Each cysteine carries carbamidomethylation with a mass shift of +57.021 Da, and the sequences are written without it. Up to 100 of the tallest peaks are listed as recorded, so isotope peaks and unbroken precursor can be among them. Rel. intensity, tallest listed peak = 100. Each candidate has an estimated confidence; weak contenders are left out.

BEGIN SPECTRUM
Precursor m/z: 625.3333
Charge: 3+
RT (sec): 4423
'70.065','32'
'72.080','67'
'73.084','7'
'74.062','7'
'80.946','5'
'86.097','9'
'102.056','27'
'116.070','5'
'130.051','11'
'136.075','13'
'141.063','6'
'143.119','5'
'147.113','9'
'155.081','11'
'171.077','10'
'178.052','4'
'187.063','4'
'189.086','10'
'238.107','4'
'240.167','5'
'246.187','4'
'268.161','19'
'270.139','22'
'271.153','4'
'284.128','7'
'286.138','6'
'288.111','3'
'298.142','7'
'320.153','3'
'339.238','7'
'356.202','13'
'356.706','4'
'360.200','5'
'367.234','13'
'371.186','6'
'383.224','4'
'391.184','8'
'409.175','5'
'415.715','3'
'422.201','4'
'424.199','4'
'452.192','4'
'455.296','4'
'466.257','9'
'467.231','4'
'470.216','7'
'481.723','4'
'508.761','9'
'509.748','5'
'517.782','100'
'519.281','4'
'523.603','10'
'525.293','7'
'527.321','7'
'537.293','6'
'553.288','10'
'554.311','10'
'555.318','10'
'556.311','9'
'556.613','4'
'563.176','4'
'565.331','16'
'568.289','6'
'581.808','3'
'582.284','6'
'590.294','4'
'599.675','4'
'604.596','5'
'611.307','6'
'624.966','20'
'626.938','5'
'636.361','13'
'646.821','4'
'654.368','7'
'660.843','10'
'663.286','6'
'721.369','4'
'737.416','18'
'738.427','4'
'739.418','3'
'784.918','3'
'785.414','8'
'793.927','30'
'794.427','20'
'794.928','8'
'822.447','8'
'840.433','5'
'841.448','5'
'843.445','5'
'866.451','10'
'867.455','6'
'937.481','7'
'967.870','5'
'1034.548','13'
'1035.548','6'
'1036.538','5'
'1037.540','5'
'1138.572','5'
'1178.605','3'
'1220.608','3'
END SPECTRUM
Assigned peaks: 147.11 y1, 466.26 y4, 565.33 y5, 636.36 y6, 737.42 y7, 866.45 y8, 1034.55 y10, 517.78 y10++, 1220.61 y12, 793.93 y16++, 843.45 y17++, 189.09 b2, 654.37 b7, 840.43 b9, 937.48 b10, 360.20 y7-H2O++, 784.92 y16-H2O++, 785.41 y16-NH3++, 171.08 b2-H2O, 270.14 b3-H2O, 537.29 b6-H2O, 822.45 b9-H2O, 155.08 internal PG, 268.16 internal PGI, 286.14 internal VGE, 367.23 internal VPGI, 70.07 Imm-P, 72.08 Imm-V, 86.10 Imm-L/I, 136.08 Imm-Y, 73.08 Imm-V isotope, 794.43 y16++ isotope, 794.93 y16++ 2nd isotope, 867.46 y8 isotope, 1035.55 y10 isotope
Suggested sequence: TSVPGIVGEPAETAVGYVK
Reliability: 99%
PTMs: none | Molecular formula: C84H136N20O28 | Monoisotopic mass: 1872.9833 Da | Error: -2.8 ppm | Order not shown by the fragments: T1-S2, P4-V7, G8-E9, G16-V18

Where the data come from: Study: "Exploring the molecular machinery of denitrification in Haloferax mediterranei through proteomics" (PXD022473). Species sampled: Haloferax mediterranei ATCC 33500. Recorded for this sample: strain: R-4 (ATCC 33500); material: membrane fraction (detergent micelles); genotype: wild type; treatment: anaerobic with 50 mM nitrate (denitrifying); time: 6 days anaerobic incubation; medium: 20% salt water with 0.5% yeast extract; extract: Triton X-100 solubilised membrane proteins; method: reversed-phase peptide LC, positive ESI QTOF, Auto MS/MS. The peptides come from proteins digested with trypsin. Ions fragmented via CID.